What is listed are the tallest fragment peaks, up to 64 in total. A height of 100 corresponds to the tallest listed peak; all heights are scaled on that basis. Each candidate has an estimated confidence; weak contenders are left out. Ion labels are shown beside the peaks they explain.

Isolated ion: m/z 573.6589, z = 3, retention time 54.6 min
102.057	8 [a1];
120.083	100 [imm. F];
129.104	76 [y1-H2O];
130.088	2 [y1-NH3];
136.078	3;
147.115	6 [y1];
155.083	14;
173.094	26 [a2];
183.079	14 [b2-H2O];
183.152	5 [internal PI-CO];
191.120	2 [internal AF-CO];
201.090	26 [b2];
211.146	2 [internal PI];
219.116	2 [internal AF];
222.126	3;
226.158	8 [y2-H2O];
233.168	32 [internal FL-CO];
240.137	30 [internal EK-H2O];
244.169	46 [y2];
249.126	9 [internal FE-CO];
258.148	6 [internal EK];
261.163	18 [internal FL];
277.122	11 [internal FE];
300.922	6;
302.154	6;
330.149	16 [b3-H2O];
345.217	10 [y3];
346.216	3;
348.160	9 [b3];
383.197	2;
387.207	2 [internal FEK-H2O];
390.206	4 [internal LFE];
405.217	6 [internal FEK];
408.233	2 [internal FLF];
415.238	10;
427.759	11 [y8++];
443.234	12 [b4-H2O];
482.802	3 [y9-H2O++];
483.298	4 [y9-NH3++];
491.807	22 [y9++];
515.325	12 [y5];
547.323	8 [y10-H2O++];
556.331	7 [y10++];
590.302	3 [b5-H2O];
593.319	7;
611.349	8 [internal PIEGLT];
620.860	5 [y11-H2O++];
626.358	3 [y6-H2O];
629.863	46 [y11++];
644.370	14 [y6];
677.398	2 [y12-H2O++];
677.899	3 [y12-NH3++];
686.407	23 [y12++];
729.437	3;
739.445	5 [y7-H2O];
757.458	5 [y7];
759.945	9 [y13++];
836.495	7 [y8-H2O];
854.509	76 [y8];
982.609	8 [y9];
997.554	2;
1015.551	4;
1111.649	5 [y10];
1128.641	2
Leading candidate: EAFLFEKPIEGLTPK
Probability: 0.99
Calculated monoisotopic mass: 1717.9291 Da; Error: +15.0 ppm; Bond coverage: 12 of 14; Protein: Response regulator transcription factor (RAK27_01165, A0AAW9K1J1); Species: Carnobacterium maltaromaticum; Stretches of unproven order: E1-A2, G11-L12

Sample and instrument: Conditions of this sample: material: bacterial cells; medium: meat simulation medium; time: exponential growth phase. Proteins were digested with trypsin. The instrument in this experiment was Q Exactive HF-X; ions were fragmented by HCD.